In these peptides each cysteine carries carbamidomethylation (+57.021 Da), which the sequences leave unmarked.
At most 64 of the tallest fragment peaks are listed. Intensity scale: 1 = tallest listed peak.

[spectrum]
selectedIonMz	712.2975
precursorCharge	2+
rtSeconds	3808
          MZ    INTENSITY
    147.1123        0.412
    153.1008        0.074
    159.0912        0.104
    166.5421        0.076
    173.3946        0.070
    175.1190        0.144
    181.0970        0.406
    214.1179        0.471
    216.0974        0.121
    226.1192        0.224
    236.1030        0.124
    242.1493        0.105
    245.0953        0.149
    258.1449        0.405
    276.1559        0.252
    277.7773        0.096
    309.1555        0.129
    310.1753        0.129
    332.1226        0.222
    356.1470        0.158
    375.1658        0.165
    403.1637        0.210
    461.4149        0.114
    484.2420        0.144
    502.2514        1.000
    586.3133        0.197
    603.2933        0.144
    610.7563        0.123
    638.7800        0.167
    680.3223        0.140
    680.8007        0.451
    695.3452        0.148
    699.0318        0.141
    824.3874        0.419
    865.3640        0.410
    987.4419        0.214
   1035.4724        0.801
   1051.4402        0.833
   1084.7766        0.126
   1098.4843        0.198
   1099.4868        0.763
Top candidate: M(ox)PQWDM(ox)TPEEK, 0.99
Formula: C60H90N14O22S2
Calculated mass: 1422.5796 Da
Precursor error: +0.6 ppm
Protein: LemA family protein (B9G79_12725, A0A1Z3NA67)
Position in protein: 175-185
Organism: Bdellovibrio bacteriovorus
Measured neutral mass: 1422.580 Da
Interpreted peaks:
147.1123 → y1 +K
276.1559 → y2 +E
502.2514 → y4 +PE
603.2933 → y5 +T
865.3640 → y7 +DM(ox)
1051.4402 → y8 +W
638.7800 → y10++ +PQ
245.0953 → b2 +M(ox)P
258.1449 → y2-H2O
484.2420 → y4-H2O
987.4419 → y8-CH4SO
181.0970 → b2-CH4SO
309.1555 → b3-CH4SO
356.1470 → internal-PEE
159.0912 → imm. W

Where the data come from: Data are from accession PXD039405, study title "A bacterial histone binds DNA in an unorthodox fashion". The peptides result from digestion with trypsin. Precursors were fragmented using HCD.